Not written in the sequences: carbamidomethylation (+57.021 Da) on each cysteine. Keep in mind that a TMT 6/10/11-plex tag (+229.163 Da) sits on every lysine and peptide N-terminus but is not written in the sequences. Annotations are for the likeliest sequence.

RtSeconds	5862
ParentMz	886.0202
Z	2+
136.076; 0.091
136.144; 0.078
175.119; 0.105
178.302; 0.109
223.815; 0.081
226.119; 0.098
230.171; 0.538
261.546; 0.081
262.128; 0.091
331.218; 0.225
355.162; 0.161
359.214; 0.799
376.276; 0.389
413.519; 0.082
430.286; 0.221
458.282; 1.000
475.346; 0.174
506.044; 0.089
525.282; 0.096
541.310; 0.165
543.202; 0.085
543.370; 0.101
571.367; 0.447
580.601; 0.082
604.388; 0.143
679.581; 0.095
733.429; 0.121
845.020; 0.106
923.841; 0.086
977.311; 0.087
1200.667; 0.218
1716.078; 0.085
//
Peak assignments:
  226.119 PQ internal
  230.171 whole tag
  331.218 a_1
  355.162 PQE internal
  359.214 b_1
  376.276 y_1
  430.286 a_2
  458.282 b_2
  475.346 y_2
  543.370 a_3
  571.367 b_3
  604.388 y_3
  733.429 y_4
  1200.667 y_8
Suggested sequence: EVIPQEIEEVK
Match confidence: high, 99%
Lower-ranked matches: none in contention
Modifications: only the fixed ones
Precursor mass error: +4.4 ppm
Cleavages seen: 7 of 10
From protein: Dystonin (Dst, Q91ZU6)
Protein positions: 6882-6892
Protein's organism: Mus musculus
Observed mass: 1770.026 Da
Order taken from the database: P4-I7

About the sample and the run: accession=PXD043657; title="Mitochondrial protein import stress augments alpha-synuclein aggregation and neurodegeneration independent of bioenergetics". Taxon: Mus musculus. Conditions of this sample: material: spinal cord, Triton X-100 insoluble fraction; extract: 0.5% Triton X-100 insoluble fraction. Proteins were proteolysed with trypsin. The mass spectrometer was Orbitrap Fusion Lumos.